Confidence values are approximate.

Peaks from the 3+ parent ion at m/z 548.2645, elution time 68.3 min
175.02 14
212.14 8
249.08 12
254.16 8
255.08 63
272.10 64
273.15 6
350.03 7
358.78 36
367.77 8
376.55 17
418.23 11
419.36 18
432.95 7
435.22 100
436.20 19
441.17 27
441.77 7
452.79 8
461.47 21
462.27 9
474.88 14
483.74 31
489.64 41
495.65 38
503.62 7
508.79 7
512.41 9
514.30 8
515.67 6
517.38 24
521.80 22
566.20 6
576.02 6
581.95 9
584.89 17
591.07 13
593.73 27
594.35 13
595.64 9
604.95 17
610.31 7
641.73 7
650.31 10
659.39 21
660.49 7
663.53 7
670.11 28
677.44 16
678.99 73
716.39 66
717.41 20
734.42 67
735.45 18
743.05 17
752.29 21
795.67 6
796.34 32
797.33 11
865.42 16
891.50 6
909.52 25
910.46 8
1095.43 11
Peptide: TGQGLEWIGEIYPR with an aluminium ion in place of three protons (+23.958 Da); the site is not settled
Est. probability: 0.90
Identified fragments:
175.02 14 = y1
212.14 8 = none
249.08 12 = none
254.16 8 = y2-H2O
255.08 63 = none
272.10 64 = y2
273.15 6 = none
350.03 7 = none
358.78 36 = none
367.77 8 = y6^2+
376.55 17 = none
418.23 11 = y3-NH3
419.36 18 = none
432.95 7 = none
435.22 100 = y3
436.20 19 = y3 isotope
441.17 27 = none
441.77 7 = none
452.79 8 = none
461.47 21 = none
462.27 9 = none
474.88 14 = b9-H2O^2+
483.74 31 = b9^2+
489.64 41 = none
495.65 38 = none
503.62 7 = none
508.79 7 = none
512.41 9 = none
514.30 8 = none
515.67 6 = none
517.38 24 = y8^2+
521.80 22 = none
566.20 6 = none
576.02 6 = none
581.95 9 = none
584.89 17 = y9-H2O^2+
591.07 13 = none
593.73 27 = y9^2+
594.35 13 = none
595.64 9 = none
604.95 17 = b11^2+
610.31 7 = b6
641.73 7 = none
650.31 10 = y10^2+
659.39 21 = y5-H2O
660.49 7 = y5-H2O isotope
663.53 7 = none
670.11 28 = none
677.44 16 = y5
678.99 73 = y11^2+
716.39 66 = y6-H2O
717.41 20 = none
734.42 67 = y6
735.45 18 = y6 isotope
743.05 17 = y12^2+
752.29 21 = none
795.67 6 = none
796.34 32 = b7
797.33 11 = b7 isotope
865.42 16 = none
891.50 6 = b8-H2O
909.52 25 = b8
910.46 8 = b8 isotope
1095.43 11 = b10

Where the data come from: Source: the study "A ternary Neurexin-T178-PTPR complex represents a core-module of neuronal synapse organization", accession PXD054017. Species in the dataset: Mus musculus and Rattus norvegicus. Multi-epitope affinity purifications with many antibodies against synaptic proteins, using solubilized mouse brain membranes, were analysed by label-free MS to map trans-synaptic protein networks; IgG and target-knockout APs serve as negative controls. Knockdown of the tetraspanin T178B in cultured neurons tested its role in the Neurexin-T178-PTPR core module. The sample: material: brain membrane fraction; genotype: HA-CBLN1 knock-in; treatment: affinity purification with anti-HA-CBLN1; method: Orbitrap Elite, CID top10. The proteins underwent trypsin digestion. The fragment scans are low resolution (about ±0.5 m/z).